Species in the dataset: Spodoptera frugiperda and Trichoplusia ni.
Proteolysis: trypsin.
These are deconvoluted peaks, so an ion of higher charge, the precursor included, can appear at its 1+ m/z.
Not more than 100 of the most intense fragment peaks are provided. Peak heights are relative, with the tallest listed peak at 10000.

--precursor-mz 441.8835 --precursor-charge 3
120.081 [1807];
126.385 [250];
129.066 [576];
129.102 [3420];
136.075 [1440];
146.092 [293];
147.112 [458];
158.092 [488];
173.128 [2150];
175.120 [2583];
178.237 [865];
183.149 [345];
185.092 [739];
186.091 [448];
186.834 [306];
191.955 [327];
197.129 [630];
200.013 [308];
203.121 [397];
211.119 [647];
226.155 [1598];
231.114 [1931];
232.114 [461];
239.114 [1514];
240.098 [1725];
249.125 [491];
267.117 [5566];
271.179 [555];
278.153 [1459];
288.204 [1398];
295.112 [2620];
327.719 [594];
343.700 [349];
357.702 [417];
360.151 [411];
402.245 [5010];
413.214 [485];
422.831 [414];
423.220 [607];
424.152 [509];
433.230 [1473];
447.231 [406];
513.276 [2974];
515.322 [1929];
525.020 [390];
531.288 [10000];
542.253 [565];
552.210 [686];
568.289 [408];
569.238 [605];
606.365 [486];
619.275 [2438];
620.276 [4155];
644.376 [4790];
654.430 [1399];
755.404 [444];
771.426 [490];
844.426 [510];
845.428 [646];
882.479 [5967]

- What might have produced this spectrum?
  1. MYEQQLENLR (secure)

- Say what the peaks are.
  136.075: Y immonium, 158.092: y1-NH3, 175.120: y1, 267.117: a2, 271.179: y2-NH3, 288.204: y2, 295.112: b2, 402.245: y3, 424.152: b3, 513.276: y4-H2O, 531.288: y4, 552.210: b4, 644.376: y5, 755.404: y6-NH3, 882.479: y7-H2O

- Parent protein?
  Charged multivesicular body protein 5 (Vps60, A0A1V0JHU4, Spodoptera frugiperda), residues 74 to 83 (not unique: other genes encoding it, 2).

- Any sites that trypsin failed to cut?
  No, none.

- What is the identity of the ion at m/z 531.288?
  The m/z 531.288 peak is y4, meaning the last 4 residues (ENLR), charge 1+.